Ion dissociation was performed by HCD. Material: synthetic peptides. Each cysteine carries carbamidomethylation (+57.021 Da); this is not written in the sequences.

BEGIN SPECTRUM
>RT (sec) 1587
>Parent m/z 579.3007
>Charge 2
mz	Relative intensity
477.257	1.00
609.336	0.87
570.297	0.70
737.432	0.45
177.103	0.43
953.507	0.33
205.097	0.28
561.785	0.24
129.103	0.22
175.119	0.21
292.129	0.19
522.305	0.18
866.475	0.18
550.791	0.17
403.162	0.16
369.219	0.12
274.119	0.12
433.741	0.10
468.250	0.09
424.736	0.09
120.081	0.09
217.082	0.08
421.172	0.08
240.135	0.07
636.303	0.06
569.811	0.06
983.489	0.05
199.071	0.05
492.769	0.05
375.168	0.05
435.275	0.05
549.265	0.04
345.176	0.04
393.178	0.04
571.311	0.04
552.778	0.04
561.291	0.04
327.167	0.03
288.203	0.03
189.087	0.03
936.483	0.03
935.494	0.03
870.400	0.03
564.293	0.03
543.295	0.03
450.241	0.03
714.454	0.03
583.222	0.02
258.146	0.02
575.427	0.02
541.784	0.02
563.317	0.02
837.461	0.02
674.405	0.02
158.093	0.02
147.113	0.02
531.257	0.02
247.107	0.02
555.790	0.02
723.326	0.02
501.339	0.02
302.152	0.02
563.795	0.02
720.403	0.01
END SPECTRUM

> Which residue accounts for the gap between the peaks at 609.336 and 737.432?
A gap of 128.096 fits lysine (K), residue mass 128.095.

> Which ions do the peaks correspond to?
y1: 175.119
y2: 288.203
y3: 435.275
y4: 522.305
y5: 609.336
y6: 737.432
y6++: 369.219
y7: 866.475
y7++: 433.741
y8: 953.507
y8++: 477.257
y9++: 550.791
b2: 205.097
b3: 292.129
b4: 421.172
b5: 549.265
b6: 636.303
b7: 723.326
b8: 870.400
b9: 983.489
y1-NH3: 158.093
y6-NH3: 720.403
y7-H2O++: 424.736
y8-H2O: 935.494
y8-NH3: 936.483
y8-H2O++: 468.250
y9-H2O++: 541.784
b3-H2O: 274.119
b4-H2O: 403.162
b5-H2O: 531.257
a2: 177.103
a4: 393.178
p-H2O++: 570.297
internal SE-CO: 189.087
internal SE-H2O: 199.071
internal SE: 217.082
internal EK-H2O: 240.135
internal EK: 258.146
internal SEK-H2O: 327.167
internal SEK: 345.176
imm. F: 120.081

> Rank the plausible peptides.
GFSEKSSFIR
Probability correct: 99%

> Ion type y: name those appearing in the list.
y1, y2, y3, y4, y5, y6, y7, y8 and y9.

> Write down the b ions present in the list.
b2, b3, b4, b5, b6, b7, b8 and b9.